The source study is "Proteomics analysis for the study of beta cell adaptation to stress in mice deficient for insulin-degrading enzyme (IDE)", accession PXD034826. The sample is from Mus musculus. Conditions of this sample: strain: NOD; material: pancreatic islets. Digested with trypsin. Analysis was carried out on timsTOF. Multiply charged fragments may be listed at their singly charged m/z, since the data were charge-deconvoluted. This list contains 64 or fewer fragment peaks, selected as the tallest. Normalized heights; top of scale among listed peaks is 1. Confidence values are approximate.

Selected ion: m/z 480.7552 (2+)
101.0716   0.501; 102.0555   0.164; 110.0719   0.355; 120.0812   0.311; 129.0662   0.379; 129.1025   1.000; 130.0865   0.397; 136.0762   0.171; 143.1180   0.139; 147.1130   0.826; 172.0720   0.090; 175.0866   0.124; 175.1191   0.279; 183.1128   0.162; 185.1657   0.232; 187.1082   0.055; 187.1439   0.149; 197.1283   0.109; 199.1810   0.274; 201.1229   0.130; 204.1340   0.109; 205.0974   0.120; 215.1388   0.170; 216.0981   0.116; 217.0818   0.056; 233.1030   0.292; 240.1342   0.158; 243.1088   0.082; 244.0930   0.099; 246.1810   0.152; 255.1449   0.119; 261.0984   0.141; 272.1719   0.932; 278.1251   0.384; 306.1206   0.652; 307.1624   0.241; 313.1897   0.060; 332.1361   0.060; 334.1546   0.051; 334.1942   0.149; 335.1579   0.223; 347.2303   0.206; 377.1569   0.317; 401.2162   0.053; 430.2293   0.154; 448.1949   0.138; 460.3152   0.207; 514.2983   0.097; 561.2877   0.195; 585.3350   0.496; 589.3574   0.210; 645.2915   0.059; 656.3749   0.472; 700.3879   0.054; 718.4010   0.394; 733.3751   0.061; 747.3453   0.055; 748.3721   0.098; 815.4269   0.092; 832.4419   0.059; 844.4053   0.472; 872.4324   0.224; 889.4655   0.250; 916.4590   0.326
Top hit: AGNEELTVK (prob. 99%)
PTMs: none
Elemental formula: C40H69N11O16
Monoisotopic mass: 959.4924 Da
Bonds covered: 8 of 8
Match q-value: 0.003
Taxon: Mus musculus
Residues whose order the peaks leave open: none
Fragment ions: y1 at 147.11 | y2 at 246.18 | y3 at 347.23 | y4 at 460.32 | y5 at 589.36 | y6 at 718.40 | y7 at 832.44 | y8 at 889.47 | b2 at 129.07 | b3 at 243.11 | y1-H2O at 129.10 | y1-NH3 at 130.09 | y6-H2O at 700.39 | y8-NH3 at 872.43 | a2 at 101.07 | immonium E at 102.06